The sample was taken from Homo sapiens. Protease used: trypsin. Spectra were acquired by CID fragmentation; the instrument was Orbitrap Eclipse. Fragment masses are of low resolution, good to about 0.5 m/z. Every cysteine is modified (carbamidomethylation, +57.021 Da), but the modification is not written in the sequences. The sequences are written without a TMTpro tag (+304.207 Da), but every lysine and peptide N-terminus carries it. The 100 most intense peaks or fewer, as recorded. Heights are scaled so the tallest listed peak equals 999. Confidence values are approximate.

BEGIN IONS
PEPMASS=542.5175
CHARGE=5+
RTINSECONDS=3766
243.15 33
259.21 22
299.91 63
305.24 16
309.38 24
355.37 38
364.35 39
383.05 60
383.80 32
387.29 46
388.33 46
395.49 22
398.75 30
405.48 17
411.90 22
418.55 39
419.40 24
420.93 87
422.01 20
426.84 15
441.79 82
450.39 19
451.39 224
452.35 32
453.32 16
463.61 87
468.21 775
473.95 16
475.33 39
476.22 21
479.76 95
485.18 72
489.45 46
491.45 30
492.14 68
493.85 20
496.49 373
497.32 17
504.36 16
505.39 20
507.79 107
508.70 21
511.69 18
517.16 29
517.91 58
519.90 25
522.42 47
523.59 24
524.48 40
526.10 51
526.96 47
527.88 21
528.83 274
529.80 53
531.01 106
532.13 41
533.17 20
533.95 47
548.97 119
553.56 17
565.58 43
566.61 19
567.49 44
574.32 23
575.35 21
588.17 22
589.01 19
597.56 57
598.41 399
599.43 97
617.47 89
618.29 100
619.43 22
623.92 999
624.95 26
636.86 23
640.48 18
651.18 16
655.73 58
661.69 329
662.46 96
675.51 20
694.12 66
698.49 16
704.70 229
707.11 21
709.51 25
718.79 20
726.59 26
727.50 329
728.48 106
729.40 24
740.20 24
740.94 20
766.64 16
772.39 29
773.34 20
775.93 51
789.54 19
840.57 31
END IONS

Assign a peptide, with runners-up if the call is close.
KDEDPENKIEFK
Estimated confidence: 99%

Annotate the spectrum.
420.93 -> y4^2 | 451.39 -> y1 | 452.35 -> y1+i | 548.97 -> b4^2 | 598.41 -> y2 | 599.43 -> y2+i | 623.92 -> b8^3 | 661.69 -> b9^3 or b6^2 | 704.70 -> b10^3 | 727.50 -> y3 | 728.48 -> y3+i | 840.57 -> y4

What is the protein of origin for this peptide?
Protein Red (IK, Q13123), residues 198 to 209.

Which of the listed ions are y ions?
y1, y2, y3 and y4.

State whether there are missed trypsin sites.
2 missed: after K1 and K8.